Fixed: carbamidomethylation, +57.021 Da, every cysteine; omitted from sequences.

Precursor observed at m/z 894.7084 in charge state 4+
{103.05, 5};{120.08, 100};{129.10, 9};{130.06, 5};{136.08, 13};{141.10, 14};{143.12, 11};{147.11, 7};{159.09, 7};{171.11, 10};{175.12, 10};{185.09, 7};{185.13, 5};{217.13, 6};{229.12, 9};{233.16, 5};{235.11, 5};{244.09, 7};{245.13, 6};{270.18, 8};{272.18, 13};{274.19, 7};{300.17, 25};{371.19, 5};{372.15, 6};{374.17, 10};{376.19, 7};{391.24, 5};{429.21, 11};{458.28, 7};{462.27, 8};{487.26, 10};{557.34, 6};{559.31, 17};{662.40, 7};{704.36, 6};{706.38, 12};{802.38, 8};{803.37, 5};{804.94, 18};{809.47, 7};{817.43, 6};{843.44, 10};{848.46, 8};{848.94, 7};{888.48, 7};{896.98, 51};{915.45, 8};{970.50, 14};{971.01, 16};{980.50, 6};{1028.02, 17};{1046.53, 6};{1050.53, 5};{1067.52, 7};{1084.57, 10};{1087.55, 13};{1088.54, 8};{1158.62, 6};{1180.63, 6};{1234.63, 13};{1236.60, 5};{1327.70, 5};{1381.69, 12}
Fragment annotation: y1 +R (175.12), y4 +SLS (462.27), y5 +P (559.31), y6 +F (706.38), y7 +H (843.44), y8 +H (980.50), y9 +S (1067.52), y10 +L (1180.63), y11 +F (1327.70), y14++ +PAL (804.94), y15++ +S (848.46), y16++ +P (896.98), y17++ +F (970.50), y18++ +D (1028.02), y19++ +L (1084.57), b2 +IW (300.17), b3 +E (429.21), b6 +PFE (802.38), b7 +L (915.45), y9-NH3 (1050.53), y16-NH3++ (888.48), a2 (272.18), int PS (185.09), int AL (185.13), int PF-CO (217.13), int LD (229.12), int PF (245.13), int EPF (374.17), int FLD (376.19), int PFEL (487.26), imm. F (120.08), imm. W (159.09)
Possible sequences:
1) IWEPFELMNTFLDFPSPALFLSHHFPSLSR - 0.99
Modifications: none | Formula: C172H243N39O43S | Calculated monoisotopic mass: 3574.7748 Da | Error: +8.3 ppm | Backbone bonds with an ion: 19 of 29 | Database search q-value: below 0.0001 | Source protein: 18.5 kDa class IV heat shock protein (HSP18.5, O64564) | Location: 18-47 | Precursor neutral mass: 3574.804 Da

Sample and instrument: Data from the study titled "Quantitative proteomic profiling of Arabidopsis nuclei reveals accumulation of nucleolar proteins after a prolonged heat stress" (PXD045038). Taxonomy: Arabidopsis thaliana. The sample: strain: Col-0; material: seedling nuclei; time: 15-day-old seedlings; medium: MS medium with 1% sucrose; extract: nuclear protein extract. Digested with trypsin. These spectra were measured on Q Exactive Plus.